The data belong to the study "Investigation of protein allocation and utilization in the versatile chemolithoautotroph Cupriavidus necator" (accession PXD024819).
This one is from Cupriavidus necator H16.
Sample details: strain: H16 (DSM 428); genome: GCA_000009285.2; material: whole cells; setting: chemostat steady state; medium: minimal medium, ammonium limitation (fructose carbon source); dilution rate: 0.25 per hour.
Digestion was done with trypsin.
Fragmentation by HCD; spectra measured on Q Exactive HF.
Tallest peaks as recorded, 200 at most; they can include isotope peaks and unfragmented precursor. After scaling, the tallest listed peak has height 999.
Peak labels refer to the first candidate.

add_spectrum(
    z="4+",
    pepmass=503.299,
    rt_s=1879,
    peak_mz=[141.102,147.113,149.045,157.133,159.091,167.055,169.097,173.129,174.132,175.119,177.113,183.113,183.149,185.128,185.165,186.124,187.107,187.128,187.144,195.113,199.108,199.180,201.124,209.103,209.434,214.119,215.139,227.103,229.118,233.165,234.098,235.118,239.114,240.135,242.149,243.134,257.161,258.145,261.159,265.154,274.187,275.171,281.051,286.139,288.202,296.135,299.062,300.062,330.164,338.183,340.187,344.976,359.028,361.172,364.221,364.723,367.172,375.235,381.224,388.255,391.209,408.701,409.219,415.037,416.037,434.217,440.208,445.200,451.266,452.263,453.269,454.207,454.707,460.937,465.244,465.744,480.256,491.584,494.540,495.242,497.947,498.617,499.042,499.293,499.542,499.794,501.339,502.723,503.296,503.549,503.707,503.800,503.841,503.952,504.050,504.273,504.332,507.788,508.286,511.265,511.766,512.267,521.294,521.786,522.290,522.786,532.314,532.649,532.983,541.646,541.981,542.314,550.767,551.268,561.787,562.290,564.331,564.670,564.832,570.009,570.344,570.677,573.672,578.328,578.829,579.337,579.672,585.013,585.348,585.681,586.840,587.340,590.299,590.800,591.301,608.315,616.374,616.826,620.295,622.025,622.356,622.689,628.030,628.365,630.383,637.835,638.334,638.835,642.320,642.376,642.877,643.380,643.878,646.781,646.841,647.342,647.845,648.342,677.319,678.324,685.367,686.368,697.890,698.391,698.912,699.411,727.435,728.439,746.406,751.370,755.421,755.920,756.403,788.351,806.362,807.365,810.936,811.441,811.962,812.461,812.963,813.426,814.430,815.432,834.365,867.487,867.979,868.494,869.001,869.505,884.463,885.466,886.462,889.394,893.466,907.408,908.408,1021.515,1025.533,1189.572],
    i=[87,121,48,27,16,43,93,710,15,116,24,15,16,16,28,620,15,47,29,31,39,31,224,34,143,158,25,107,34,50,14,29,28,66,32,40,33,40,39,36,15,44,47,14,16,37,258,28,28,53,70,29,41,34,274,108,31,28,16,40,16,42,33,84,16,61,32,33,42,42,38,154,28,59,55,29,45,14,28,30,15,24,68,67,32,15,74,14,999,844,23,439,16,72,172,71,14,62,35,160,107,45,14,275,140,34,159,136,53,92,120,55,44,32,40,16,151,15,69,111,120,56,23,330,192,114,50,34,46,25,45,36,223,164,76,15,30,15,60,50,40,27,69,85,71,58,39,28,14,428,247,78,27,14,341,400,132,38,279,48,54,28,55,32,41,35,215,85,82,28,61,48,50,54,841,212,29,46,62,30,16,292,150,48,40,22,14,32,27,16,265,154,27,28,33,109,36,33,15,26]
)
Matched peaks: y1+ = 147.113, y2-H2O+ = 257.161, y2-NH3+ = 258.145, y2+ = 275.171, int PEI = 340.187, y6++ = 364.221, y6++ isotope = 364.723, y3+ = 388.255, b7++ = 408.701, int PEIL = 453.269, b12+++ = 460.937, b8++ = 465.244, b8++ isotope = 465.744, precursor-NH3++++ = 499.042, precursor-NH3++++ isotope = 499.293, precursor-NH3++++ 2nd isotope = 499.542, precursor-NH3++++ 3rd isotope = 499.794, y4+ = 501.339, precursor++++ = 503.296, precursor++++ isotope = 503.549, precursor++++ 2nd isotope = 503.800, precursor++++ 3rd isotope = 504.050, b9++ = 521.786, b9++ isotope = 522.290, b14+++ = 541.646, b14+++ isotope = 541.981, b14+++ 2nd isotope = 542.314, b10++ = 578.328, b10++ isotope = 578.829, b16+++ = 622.025, b16+++ isotope = 622.356, b16+++ 2nd isotope = 622.689, y5+ = 630.383, b11++ = 642.376, b11++ isotope = 642.877, b11++ 2nd isotope = 643.380, b11++ 3rd isotope = 643.878, y6+ = 727.435, y6+ isotope = 728.439, b13++ = 755.421, b13++ isotope = 755.920, b14++ = 811.962, b14++ isotope = 812.461, b14++ 2nd isotope = 812.963, b9-NH3+ = 1025.533
Top candidate: SGTRREELLIKPEILQK
P(correct): 99%
Formula: C88H156N26O27 | Theoretical neutral mass: 2009.1633 Da | Intensity explained: 35% | Species: Cupriavidus necator | Measured neutral mass: 2009.167 Da
Probable second peptide in the scan: NVIGTHAGAYAIYR (3+, m/z 502.60): y1+ = 175.119, b2+ = 214.119, y2+ = 338.183, y3+ = 451.266, y5+ = 685.367, y6+ = 756.403, y7+ = 813.426, y8+ = 884.463, y9+ = 1021.515